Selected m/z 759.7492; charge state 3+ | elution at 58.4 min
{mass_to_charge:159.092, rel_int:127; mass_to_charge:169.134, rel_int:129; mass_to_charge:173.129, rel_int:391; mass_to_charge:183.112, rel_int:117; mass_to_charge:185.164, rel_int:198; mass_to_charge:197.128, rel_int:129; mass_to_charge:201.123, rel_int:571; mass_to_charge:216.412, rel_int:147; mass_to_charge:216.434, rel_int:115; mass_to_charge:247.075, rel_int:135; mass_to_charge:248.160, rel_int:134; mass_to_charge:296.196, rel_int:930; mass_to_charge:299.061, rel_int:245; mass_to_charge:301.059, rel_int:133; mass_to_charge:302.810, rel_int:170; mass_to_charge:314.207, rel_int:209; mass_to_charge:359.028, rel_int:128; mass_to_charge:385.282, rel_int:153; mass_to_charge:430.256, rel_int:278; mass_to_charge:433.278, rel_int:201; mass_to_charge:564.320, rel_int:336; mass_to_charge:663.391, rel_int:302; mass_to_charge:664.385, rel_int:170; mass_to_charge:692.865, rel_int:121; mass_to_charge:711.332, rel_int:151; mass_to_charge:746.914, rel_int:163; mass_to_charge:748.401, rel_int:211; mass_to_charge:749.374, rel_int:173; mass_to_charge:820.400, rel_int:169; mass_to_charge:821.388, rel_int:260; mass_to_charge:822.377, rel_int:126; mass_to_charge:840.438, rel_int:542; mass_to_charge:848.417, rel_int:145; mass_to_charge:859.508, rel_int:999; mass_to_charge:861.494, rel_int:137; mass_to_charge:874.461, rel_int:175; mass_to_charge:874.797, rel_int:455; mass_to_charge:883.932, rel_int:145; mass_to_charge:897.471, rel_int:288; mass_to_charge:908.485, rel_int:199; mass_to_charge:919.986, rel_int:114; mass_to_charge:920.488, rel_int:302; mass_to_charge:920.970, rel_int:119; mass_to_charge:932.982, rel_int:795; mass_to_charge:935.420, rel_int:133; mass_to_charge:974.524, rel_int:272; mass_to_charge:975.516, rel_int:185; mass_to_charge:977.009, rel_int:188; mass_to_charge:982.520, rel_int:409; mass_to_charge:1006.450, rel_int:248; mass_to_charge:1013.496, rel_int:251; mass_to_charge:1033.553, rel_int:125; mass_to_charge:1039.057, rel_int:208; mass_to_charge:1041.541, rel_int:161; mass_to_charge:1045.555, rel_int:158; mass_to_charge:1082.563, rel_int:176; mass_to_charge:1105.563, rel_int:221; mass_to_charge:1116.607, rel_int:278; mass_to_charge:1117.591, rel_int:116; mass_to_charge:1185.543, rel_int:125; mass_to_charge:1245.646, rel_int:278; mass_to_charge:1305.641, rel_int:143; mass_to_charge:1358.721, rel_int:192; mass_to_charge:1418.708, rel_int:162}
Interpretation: LSLVANPSHLEAADPVVMGKTK
P(correct): 0.99
Modifications: none; Molecular formula: C100H169N27O31S; Calculated mass: 2276.2199 Da; Mass error: +2.6 ppm; Backbone bonds with an ion: 17 of 21; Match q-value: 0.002; Taxon: Mus musculus; Observed mass: 2276.226 Da; Residues the ladder does not order: P7-S8, P15-V16, G19-K20, T21-K22
Fragment assignments:
248.160  y2
433.278  y4
564.320  y5
663.391  y6
859.508  y8
430.256  y8(2+)
974.524  y9
1045.555  y10
1116.607  y11
1245.646  y12
1358.721  y13
748.401  y14(2+)
840.438  y16(2+)
897.471  y17(2+)
932.982  y18(2+)
982.520  y19(2+)
1039.057  y20(2+)
1082.563  y21(2+)
201.123  b2
314.207  b3
1418.708  b14
183.112  b2-H2O
296.196  b3-H2O
749.374  b15-H2O(2+)
173.129  a2
169.134  internal PV-CO
197.128  internal PV

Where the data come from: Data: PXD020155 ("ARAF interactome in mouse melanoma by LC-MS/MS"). Sample organism: Mus musculus. Experimental condition: strain: NRAS-mutated mouse melanoma cells; material: cultured melanoma cells; medium: HAM F-12 with 10% fetal bovine serum; extract: anti-ARAF immunoprecipitation, on-bead tryptic digest. The protease here was trypsin. Measured on Q Exactive HF-X (HCD).